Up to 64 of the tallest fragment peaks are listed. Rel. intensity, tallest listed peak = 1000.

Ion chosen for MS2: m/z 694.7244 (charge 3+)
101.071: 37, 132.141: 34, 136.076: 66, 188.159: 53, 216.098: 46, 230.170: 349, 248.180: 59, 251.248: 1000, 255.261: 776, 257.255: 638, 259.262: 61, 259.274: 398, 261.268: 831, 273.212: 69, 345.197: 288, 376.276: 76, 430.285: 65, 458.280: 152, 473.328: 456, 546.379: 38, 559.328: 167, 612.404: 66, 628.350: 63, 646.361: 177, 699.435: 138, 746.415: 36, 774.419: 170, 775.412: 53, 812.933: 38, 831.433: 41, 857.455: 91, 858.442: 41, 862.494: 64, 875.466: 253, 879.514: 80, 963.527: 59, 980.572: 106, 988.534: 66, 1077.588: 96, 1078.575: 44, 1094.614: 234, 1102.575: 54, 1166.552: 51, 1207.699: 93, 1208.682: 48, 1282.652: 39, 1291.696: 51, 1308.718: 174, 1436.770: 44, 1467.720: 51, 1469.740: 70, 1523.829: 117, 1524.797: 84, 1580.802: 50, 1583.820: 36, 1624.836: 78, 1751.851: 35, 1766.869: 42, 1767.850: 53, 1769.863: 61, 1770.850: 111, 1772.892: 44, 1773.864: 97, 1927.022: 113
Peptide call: [TMT6plex]-DLTSQTINTYSRPK[TMT6plex] (confident)
Modified residues: a TMT 6/10/11-plex tag on the N-terminus and a TMT 6/10/11-plex tag on K14; Molecular formula: C85[13C]8H154N22[15N]2O29; Mass error: -0.4 ppm; Explained intensity: 37%; Backbone bonds with an ion: 10 of 13
Ions assigned: 376.276: y1, 473.328: y2, 980.572: y6, 1094.614: y7, 1207.699: y8, 1523.829: y11, 345.197: b1, 458.280: b2, 559.328: b3, 646.361: b4, 774.419: b5, 875.466: b6, 612.404: y3-NH3, 699.435: y4-NH3, 862.494: y5-NH3, 1077.588: y7-NH3, 628.350: b4-H2O, 857.455: b6-H2O, 858.442: b6-NH3, 430.285: a2, 101.071: Imm-Q, 136.076: Imm-Y, 230.170: intact tag

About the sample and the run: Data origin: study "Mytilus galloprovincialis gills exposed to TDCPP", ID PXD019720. The sample was sourced from Mytilus galloprovincialis. Experimental condition: run type: fraction series; material: gills; mixed conditions: control, solvent control (acetone) and TDCPP 10 µg/L at 7 and 28 days; extract: high pH reversed-phase peptide fraction; fraction: fraction 6. The proteins had been digested by trypsin. Instrument: LTQ Orbitrap Elite.